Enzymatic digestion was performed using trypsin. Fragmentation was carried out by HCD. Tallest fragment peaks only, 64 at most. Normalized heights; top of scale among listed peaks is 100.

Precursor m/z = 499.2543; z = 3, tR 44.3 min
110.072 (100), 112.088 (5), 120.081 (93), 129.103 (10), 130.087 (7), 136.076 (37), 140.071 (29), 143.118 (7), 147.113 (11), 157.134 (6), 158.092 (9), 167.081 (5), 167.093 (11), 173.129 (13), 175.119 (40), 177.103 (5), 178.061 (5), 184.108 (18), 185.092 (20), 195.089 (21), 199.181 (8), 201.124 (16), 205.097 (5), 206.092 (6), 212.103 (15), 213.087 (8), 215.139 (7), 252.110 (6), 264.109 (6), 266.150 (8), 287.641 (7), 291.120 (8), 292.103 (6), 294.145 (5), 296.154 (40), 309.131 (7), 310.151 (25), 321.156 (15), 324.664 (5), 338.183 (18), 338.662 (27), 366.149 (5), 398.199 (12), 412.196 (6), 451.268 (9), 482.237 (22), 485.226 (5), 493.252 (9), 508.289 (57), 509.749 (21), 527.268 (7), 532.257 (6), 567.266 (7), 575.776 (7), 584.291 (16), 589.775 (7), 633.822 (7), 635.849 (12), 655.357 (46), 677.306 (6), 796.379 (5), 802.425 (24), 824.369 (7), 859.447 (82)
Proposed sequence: QTVNGHGFFGLYR
Estimated confidence: firm, 99%
PTMs: none
Molecular formula: C69H98N20O18
Theoretical neutral mass: 1494.7368 Da
Bonds covered: 10 of 12
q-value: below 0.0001
Measured neutral mass: 1494.741 Da
Residues whose order the peaks leave open: Q1-T2, G5-H6
Peak labels:
110.072 imm(H)
112.088 imm(R-NH3)
120.081 imm(F)
136.076 imm(Y)
158.092 y1-NH3
167.093 int(GH-CO)
173.129 int(TV-CO)
175.119 y1
177.103 int(GF-CO)
195.089 int(GH)
201.124 int(TV)
205.097 int(GF)
212.103 b2-H2O
213.087 b2-NH3
252.110 int(GHG)
309.131 int(NGH)
310.151 b6-H2O^2
321.156 y2-NH3
338.183 y2
338.662 b7-H2O^2
412.196 b8-H2O^2
451.268 y3
482.237 b5-H2O
493.252 parent-H2O^3
508.289 y4
527.268 y9^2
575.776 y10-NH3^2
584.291 y10^2
633.822 y11^2
655.357 y5
677.306 b7-NH3
802.425 y6
824.369 b8-NH3
859.447 y7